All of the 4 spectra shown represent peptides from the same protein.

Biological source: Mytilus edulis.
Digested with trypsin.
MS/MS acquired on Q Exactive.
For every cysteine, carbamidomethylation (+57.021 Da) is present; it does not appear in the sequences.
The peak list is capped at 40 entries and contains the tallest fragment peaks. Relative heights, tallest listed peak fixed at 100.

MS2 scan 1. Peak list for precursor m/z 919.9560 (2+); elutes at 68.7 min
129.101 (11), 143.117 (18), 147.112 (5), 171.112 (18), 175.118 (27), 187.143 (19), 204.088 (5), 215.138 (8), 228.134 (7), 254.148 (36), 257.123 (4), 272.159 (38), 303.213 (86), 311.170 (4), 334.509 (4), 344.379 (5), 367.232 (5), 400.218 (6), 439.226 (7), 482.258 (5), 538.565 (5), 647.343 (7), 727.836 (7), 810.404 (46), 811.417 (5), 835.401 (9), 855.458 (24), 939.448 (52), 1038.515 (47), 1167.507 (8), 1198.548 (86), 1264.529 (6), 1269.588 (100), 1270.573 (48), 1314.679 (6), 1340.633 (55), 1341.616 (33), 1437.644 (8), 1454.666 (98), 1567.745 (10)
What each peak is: 143.12 (a2), 171.11 (b2), 175.12 (y1), 187.14 (int(IT-CO)), 215.14 (int(IT)), 228.13 (int(IN)), 254.15 (b3-H2O), 257.12 (int(NAA)), 272.16 (b3), 303.21 (y2), 367.23 (b4-H2O), 400.22 (int(TINA)), 482.26 (b5-NH3), 647.34 (y5), 727.84 (y12 2+), 810.40 (y6), 939.45 (y7), 1038.52 (y8), 1198.55 (y9), 1269.59 (y10), 1340.63 (y11), 1437.64 (y12-NH3), 1454.67 (y12), 1567.75 (y13)
Leading candidate: GITINAACVEYQTDKR (confidence 99%)

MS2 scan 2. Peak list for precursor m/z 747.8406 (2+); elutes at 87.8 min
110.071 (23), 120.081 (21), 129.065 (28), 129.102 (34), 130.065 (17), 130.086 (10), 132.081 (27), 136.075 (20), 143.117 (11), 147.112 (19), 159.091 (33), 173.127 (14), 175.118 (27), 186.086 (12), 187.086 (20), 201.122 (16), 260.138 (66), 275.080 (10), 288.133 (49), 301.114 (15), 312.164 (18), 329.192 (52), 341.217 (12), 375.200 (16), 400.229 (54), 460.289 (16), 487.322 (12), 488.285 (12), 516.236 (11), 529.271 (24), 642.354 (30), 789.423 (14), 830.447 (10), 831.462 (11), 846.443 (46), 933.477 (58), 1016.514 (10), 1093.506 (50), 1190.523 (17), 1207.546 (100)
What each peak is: 120.08 (immonium F), 159.09 (immonium W), 175.12 (y1), 260.14 (a2), 275.08 (int(NC)), 288.13 (b2), 312.16 (y3-NH3), 329.19 (y3), 400.23 (y4), 529.27 (y5), 642.35 (y6), 789.42 (y7), 846.44 (y8), 933.48 (y9), 1093.51 (y10), 1190.52 (y11-NH3), 1207.55 (y11)
Leading candidate: TWNCSGFLEAPGR (confidence 99%)

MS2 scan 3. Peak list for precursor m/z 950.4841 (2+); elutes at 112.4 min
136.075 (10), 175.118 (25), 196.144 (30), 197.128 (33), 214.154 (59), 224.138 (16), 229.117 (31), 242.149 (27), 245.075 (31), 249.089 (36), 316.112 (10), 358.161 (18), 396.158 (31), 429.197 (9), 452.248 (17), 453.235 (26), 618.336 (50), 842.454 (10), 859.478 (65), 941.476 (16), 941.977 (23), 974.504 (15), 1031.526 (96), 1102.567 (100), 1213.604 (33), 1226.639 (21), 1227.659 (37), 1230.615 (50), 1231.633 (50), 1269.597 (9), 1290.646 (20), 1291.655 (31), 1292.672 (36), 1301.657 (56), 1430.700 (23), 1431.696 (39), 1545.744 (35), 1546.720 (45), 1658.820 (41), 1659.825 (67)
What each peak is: 175.12 (y1), 214.15 (a2), 224.14 (b2-H2O), 229.12 (int(LD)), 242.15 (b2), 245.08 (int(DE)), 316.11 (int(DEA)), 358.16 (int(LDE)), 429.20 (int(LDEA)), 452.25 (b4-H2O), 453.24 (b4-NH3), 618.34 (y5), 842.45 (y7-NH3), 859.48 (y7), 941.48 (precursor-H2O 2+), 941.98 (precursor-H2O 2+ 13C), 974.50 (y8), 1031.53 (y9), 1102.57 (y10), 1213.60 (y11-NH3), 1230.62 (y11), 1301.66 (y12), 1430.70 (y13), 1431.70 (y13 13C), 1658.82 (y15), 1659.83 (y15 13C)
Leading candidate: QILDEAQAGDQIGCLLR (confidence 99%)

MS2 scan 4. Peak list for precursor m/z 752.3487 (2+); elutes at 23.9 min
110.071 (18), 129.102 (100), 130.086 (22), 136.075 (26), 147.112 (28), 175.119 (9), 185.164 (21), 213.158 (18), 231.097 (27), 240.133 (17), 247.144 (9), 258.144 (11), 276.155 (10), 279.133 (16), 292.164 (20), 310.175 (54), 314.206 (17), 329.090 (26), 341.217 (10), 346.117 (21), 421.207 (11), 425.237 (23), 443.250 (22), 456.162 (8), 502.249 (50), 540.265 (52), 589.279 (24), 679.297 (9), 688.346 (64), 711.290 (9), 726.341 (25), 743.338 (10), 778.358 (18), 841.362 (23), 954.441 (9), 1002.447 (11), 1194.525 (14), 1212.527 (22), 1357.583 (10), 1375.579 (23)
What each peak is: 110.07 (immonium H), 129.10 (y1-H2O), 130.09 (y1-NH3), 136.08 (immonium Y), 147.11 (y1), 258.14 (y2-H2O), 276.16 (y2), 292.16 (b2), 421.21 (b3), 502.25 (y4), 589.28 (y5), 679.30 (b11 2+), 726.34 (y6), 743.34 (precursor-H2O 2+), 778.36 (b6), 841.36 (y7), 954.44 (y8), 1002.45 (b8), 1194.53 (y10-H2O), 1212.53 (y10), 1357.58 (b11), 1375.58 (y11)
Leading candidate: KYEEIDHSPEEK (confidence 99%)

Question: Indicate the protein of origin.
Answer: Elongation factor Tu, mitochondrial (MEDL_8704, A0A8S3QDV1).

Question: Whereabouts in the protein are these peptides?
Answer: KYEEIDHSPEEK (106-117), GITINAACVEYQTDKR (120-135), QILDEAQAGDQIGCLLR (325-341), TWNCSGFLEAPGR (396-408).

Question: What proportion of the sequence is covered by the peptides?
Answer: Of 481 residues, they cover 58 (12%).